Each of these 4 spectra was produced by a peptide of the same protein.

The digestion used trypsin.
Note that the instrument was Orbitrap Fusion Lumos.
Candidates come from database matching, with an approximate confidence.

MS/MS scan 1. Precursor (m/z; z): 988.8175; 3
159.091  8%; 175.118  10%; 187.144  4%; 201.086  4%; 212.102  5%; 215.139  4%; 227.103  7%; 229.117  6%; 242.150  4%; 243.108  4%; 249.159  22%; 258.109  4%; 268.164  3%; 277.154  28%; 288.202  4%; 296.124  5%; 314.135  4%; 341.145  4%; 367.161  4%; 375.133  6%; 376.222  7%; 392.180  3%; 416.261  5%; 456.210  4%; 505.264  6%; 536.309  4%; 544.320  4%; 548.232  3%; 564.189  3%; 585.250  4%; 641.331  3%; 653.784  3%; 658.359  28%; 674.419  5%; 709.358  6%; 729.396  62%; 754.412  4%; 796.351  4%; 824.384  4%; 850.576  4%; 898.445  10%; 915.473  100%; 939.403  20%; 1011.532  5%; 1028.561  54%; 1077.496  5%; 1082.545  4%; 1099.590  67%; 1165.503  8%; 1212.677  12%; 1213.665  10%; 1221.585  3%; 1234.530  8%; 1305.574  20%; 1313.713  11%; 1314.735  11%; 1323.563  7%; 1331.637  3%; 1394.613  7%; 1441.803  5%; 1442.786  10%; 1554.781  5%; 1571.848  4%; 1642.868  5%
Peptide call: IYVEGFDDPESAAEGATLALWANQQLR [secure, 99%]
Labelled peaks: 175.12 y1, 288.20 y2, 416.26 y3, 544.32 y4, 658.36 y5, 729.40 y6, 915.47 y7, 1028.56 y8, 1099.59 y9, 1212.68 y10, 1313.71 y11, 1441.80 y13, 277.15 b2, 376.22 b3, 505.26 b4, 709.36 b6, 824.38 b7, 939.40 b8, 1165.50 b10, 1323.56 b12, 1394.61 b13, 641.33 y5-NH3, 898.45 y7-NH3, 1011.53 y8-NH3, 1221.59 y23-H2O^2, 1234.53 b11-H2O, 1305.57 b12-H2O, 249.16 a2, 187.14 internal TL-CO, 201.09 internal AE, 215.14 internal TL, 227.10 internal PE, 229.12 internal VE, 242.15 internal QL, 243.11 internal NQ, 258.11 internal AEG, 296.12 internal PES-H2O, 314.14 internal PES, 392.18 internal YVE, 456.21 internal PESAA, 585.25 internal PESAAE, 159.09 immonium W

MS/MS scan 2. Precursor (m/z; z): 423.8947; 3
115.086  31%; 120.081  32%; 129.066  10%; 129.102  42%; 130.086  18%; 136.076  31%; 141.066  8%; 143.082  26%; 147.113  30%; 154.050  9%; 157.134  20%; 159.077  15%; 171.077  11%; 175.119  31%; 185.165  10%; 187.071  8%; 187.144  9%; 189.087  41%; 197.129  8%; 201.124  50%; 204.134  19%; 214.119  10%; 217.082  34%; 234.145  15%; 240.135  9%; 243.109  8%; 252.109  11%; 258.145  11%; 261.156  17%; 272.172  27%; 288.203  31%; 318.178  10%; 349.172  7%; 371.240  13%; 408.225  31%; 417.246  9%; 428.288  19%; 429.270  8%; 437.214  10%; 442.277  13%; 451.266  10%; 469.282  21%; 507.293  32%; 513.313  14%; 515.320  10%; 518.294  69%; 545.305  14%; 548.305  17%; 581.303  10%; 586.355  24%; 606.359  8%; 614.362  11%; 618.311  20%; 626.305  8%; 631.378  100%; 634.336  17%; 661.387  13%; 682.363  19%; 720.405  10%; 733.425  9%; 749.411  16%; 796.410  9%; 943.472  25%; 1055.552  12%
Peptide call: AAALFNHNINGK [secure, 99%]
Labelled peaks: 147.11 y1, 204.13 y2, 318.18 y3, 545.31 y5, 682.36 y6, 796.41 y7, 943.47 y8, 143.08 b2, 214.12 b3, 129.10 y1-H2O, 130.09 y1-NH3, 115.09 a2, 120.08 immonium F

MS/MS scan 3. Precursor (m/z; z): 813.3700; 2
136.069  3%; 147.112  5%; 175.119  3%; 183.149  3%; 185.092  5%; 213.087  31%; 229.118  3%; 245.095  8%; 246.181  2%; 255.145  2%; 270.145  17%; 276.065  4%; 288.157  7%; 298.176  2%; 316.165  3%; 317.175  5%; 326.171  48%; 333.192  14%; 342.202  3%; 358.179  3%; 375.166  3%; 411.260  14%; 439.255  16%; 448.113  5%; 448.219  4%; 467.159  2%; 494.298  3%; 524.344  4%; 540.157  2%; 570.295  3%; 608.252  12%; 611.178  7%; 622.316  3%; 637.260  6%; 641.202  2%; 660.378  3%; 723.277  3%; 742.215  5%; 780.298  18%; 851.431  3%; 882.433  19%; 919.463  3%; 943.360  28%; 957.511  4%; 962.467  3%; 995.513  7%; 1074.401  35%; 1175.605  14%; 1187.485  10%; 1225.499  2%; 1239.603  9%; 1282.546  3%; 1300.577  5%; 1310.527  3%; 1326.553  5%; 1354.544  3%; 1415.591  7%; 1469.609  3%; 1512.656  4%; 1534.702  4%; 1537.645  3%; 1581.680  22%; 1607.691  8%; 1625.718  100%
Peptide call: IPDLIMYGDC(cam)DWK [secure, 99%]
Labelled peaks: 147.11 y1, 333.19 y2, 448.22 y3, 608.25 y4, 723.28 y5, 780.30 y6, 943.36 y7, 1074.40 y8, 1187.49 y9, 1300.58 y10, 1415.59 y11, 1512.66 y12, 326.17 b3, 439.26 b4, 316.17 y2-NH3, 183.15 a2, 298.18 a3, 411.26 a4, 342.20 internal DLI, 448.11 internal GDC(cam)D, 467.16 internal MYGD, 570.30 internal PDLIM
Probably mixed in: SSLVPM(ox)LPYNFDVK (2+), giving 246.18 y2, 288.16 b3, 622.32 y5, 882.43 y7, 995.51 y8, 1239.60 y10

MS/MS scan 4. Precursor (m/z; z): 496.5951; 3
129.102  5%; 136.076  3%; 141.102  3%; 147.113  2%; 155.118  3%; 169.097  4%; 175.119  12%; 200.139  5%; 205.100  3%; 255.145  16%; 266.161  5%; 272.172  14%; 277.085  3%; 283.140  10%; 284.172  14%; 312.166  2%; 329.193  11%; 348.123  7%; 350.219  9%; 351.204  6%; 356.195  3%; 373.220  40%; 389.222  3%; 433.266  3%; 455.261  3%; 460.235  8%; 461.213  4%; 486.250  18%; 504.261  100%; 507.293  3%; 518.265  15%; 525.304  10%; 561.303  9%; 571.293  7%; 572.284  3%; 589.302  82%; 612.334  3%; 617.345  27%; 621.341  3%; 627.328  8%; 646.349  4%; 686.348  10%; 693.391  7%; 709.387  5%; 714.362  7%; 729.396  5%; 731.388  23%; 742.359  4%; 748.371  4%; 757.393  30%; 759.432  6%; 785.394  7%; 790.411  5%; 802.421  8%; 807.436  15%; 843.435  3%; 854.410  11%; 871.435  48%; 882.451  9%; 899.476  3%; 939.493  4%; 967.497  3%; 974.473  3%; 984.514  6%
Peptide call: KLM(ox)EAPANIMTPR [secure, 99%]
Labelled peaks: 175.12 y1, 272.17 y2, 373.22 y3, 504.26 y4, 617.35 y5, 731.39 y6, 802.42 y7, 899.48 y8, 389.22 b3, 518.27 b4, 589.30 b5, 757.39 b7, 871.44 b8, 984.51 b9, 255.15 y2-NH3, 356.20 y3-NH3, 486.25 y4-H2O, 714.36 y6-NH3, 785.39 y7-NH3, 882.45 y8-NH3, 525.30 b5-CH4SO, 571.29 b5-H2O, 693.39 b7-CH4SO, 807.44 b8-CH4SO, 854.41 b8-NH3, 967.50 b9-NH3, 561.30 a5, 729.40 a7, 843.44 a8, 141.10 internal AP-CO, 169.10 internal AP, 277.09 internal M(ox)E, 283.14 internal PAN, 348.12 internal M(ox)EA

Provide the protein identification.
Cytosol aminopeptidase (g.25466, A0A1B6F785, Cuerna arida).

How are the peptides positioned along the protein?
AAALFNHNINGK (79-90), IYVEGFDDPESAAEGATLALWANQQLR (164-190), IPDLIMYGDCDWK (199-211), KLMEAPANIMTPR (228-240).

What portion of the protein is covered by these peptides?
Coverage: 65 of 558 residues, 12%.